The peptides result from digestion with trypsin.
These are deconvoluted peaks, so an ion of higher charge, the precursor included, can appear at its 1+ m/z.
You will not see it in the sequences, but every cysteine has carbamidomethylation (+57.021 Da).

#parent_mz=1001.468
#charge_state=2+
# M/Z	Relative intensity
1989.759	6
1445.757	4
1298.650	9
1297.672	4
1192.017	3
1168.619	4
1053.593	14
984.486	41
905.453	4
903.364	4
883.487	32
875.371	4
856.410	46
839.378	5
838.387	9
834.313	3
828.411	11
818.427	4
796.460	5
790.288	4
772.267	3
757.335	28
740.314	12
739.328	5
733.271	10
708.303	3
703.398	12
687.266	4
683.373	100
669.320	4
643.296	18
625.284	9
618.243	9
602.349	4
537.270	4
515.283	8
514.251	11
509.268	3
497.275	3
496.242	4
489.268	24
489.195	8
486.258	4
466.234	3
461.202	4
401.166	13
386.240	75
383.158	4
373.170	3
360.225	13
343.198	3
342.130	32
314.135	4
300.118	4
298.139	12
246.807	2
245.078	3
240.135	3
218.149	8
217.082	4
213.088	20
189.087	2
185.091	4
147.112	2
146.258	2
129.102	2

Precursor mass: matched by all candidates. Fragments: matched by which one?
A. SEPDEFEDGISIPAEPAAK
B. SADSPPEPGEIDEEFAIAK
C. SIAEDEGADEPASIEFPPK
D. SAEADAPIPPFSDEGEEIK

Chosen: A (SEPDEFEDGISIPAEPAAK). Matched b and y ions: 13 for A, 2 for B, 1 for C and 1 for D.

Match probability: 0.99
Peaks accounted for: {"y1-18": 129.102, "y1": 147.112, "a2": 189.087, "b2": 217.082, "y2": 218.149, "internal PAA": 240.135, "internal PAE": 298.139, "b3": 314.135, "internal EPD": 342.130, "internal DGIS": 373.170, "y4": 386.240, "internal PDEF": 489.195, "y5-18": 497.275, "y5": 515.283, "internal PAEPAA": 537.270, "internal PDEFE": 618.243, "y7": 683.373, "b6-18": 687.266, "internal PDEFED": 733.271, "y8": 796.460, "b7": 834.313, "y9": 883.487, "y11": 1053.593, "y12": 1168.619, "y13": 1297.672}